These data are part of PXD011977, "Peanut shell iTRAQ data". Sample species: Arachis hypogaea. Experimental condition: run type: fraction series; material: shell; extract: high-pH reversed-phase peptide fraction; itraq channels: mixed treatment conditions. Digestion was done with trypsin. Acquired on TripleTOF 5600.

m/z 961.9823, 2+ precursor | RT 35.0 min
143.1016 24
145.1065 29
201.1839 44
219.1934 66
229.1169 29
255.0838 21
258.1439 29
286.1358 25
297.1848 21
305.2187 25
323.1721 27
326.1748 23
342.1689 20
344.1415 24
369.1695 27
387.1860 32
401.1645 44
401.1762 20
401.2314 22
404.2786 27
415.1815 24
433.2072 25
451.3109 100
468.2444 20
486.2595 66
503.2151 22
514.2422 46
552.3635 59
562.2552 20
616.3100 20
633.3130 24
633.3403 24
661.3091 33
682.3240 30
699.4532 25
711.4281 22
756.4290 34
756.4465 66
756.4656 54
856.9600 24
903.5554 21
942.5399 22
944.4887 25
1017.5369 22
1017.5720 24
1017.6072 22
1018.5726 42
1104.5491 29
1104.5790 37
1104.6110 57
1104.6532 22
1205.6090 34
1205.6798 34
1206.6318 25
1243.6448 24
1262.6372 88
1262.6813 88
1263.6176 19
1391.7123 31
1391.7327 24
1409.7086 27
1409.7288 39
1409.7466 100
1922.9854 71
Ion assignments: 229.12 -> b2, 286.14 -> internal-DGI, 344.14 -> b3, 401.16 -> b4, 415.18 -> internal-EDGI, 433.21 -> internal-DGIF, 451.31 -> y1, 514.24 -> b5, 552.36 -> y2, 661.31 -> b6, 756.45 -> y4, 942.54 -> y6-H2O, 1017.57 -> y7, 1104.61 -> y8, 1262.68 -> y10, 1391.73 -> y11-H2O, 1409.73 -> y11
Proposed peptides:
1. VEDGIFGTSGGFGFTK[+304.2054] (99%)
Calculated mass: 1921.9728 Da | Mass error: -11.9 ppm | Matched intensity: 32% | Bonds covered: 10 of 15 | Measured neutral mass: 1921.950 Da | Residues whose order the peaks leave open: V1-E2, G7-T8, G10-F12, G13-F14